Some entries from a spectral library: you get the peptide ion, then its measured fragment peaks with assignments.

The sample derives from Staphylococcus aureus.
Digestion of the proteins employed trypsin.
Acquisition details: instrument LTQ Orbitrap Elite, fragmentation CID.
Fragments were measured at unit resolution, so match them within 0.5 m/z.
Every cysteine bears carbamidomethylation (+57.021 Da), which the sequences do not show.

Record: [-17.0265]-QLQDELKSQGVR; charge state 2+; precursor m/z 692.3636
1) 331.27|47 y3
2) 353.18|179 b3
3) 355.21|38
4) 422.27|51
5) 440.31|37 a4
6) 449.87|214 y8-H2O^2+
7) 458.72|93 y8^2+
8) 459.33|133 y4
9) 468.20|206 b4
10) 516.50|91 y9^2+
11) 528.40|42 y5-H2O
12) 546.30|620 y5
13) 547.26|112 y5 M+1
14) 563.30|49
15) 569.06|38
16) 571.10|106
17) 571.91|72
18) 579.14|54
19) 580.15|73 b5-NH3
20) 587.75|58
21) 588.91|35
22) 597.27|149 b5
23) 644.03|446
24) 646.78|87
25) 648.03|61
26) 650.31|597
27) 651.29|65
28) 653.64|173
29) 654.29|79
30) 656.35|113 y6-H2O
31) 657.20|113
32) 660.37|314
33) 661.66|64
34) 664.36|66
35) 668.14|921
36) 670.47|66
37) 671.20|188
38) 672.12|38
39) 674.48|1000 y6
40) 675.30|158 y6 M+1
41) 676.66|99
42) 677.49|183
43) 678.31|353
44) 680.01|112
45) 680.88|72
46) 683.23|152 prec-H2O^2+
47) 683.90|227
48) 710.31|49 b6
49) 751.76|48
50) 759.77|109
51) 764.32|40
52) 772.63|38
53) 781.53|82
54) 785.00|48
55) 785.64|59
56) 787.49|271 y7
57) 788.49|102 y7 M+1
58) 794.43|48
59) 811.70|59
60) 900.56|88
61) 916.59|112 y8
62) 1031.64|75 y9
63) 1032.57|38 y9 M+1
64) 1053.22|46
Certainty: 0.99

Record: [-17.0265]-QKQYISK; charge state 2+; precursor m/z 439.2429
1) 130.08|85 y1-NH3
2) 216.14|122 y2-H2O
3) 234.13|237 y2
4) 240.16|227 b2
5) 324.36|52
6) 338.76|50
7) 345.16|121
8) 345.87|608
9) 347.12|243
10) 348.97|59
11) 350.23|173 b3-H2O
12) 351.43|84
13) 353.74|56
14) 354.41|60
15) 362.66|50
16) 363.82|145
17) 366.15|78
18) 367.69|57
19) 368.45|119
20) 379.75|58
21) 392.93|105
22) 393.88|101
23) 394.61|89
24) 397.59|83
25) 402.69|55
26) 405.49|112
27) 408.92|75
28) 410.22|176
29) 411.23|75
30) 411.96|53
31) 415.50|142
32) 418.48|60
33) 419.54|88
34) 420.77|242
35) 421.88|237
36) 423.09|138
37) 424.38|131
38) 425.30|74
39) 426.72|100
40) 428.21|74
41) 429.95|1000 prec-H2O^2+
42) 430.84|697
43) 433.31|182
44) 499.93|49
45) 503.14|55
46) 510.35|533 y4
47) 511.31|99 y4 M+1
48) 513.56|111
49) 531.33|111 b4
50) 532.58|53
51) 599.96|53
52) 616.49|122
53) 620.63|62
54) 621.41|97
55) 626.44|90 b5-H2O
56) 627.32|63
57) 628.38|49
58) 638.38|341 y5
59) 639.49|78 y5 M+1
60) 644.51|147 b5
61) 645.55|124
62) 713.48|94 b6-H2O
63) 731.47|63 b6
64) 749.47|52 y6-NH3
Certainty: 0.99